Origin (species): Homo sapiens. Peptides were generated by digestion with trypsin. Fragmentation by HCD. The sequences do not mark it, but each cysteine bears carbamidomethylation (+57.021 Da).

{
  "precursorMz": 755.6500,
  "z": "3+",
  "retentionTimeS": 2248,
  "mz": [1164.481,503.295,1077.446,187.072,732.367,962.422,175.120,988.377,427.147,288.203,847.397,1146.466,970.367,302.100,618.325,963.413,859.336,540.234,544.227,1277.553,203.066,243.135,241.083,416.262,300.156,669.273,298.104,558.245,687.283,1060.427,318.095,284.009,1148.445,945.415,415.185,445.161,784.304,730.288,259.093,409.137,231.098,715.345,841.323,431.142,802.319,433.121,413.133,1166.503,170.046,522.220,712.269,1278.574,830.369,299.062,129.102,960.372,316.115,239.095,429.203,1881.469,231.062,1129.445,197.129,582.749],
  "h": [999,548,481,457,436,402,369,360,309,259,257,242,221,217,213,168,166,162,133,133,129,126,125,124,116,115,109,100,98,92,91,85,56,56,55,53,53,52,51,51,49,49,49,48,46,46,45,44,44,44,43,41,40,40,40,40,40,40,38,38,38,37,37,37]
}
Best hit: EEGELEDGEISDDDNN[Deamidated]SQIR
How sure: 0.99
PTMs: deamidation on N16 | Formula: C88H137N25O45 | Calculated monoisotopic mass: 2263.9200 Da | Share of listed intensity explained: 87% | Bond coverage: 18 of 19 | Order not fixed by the main ion series: none
Fragment assignments: 175.12 y1, 187.07 int(EG), 203.07 int(SD), 231.06 int(DD), 231.10 a2, 241.08 b2-18, 243.14 int(EL), 259.09 b2, 288.20 y2, 298.10 b3-18, 300.16 int(GEL), 302.10 int(EDG), 316.12 b3, 318.10 int(SDD), 415.19 int(LEDG), 416.26 y3, 427.15 b4-18, 431.14 int(EDGE), 433.12 int(SDDD), 445.16 b4, 503.30 y4, 540.23 b5-18, 558.25 b5, 582.75 y10^2+, 618.33 y5, 669.27 b6-18, 687.28 b6, 715.35 y6-17, 732.37 y6, 784.30 b7-18, 802.32 b7, 830.37 y7-17, 841.32 b8-18, 847.40 y7, 859.34 b8, 962.42 y8, 970.37 b9-18, 988.38 b9, 1060.43 y9-17, 1077.45 y9, 1146.47 y10-18, 1164.48 y10, 1277.55 y11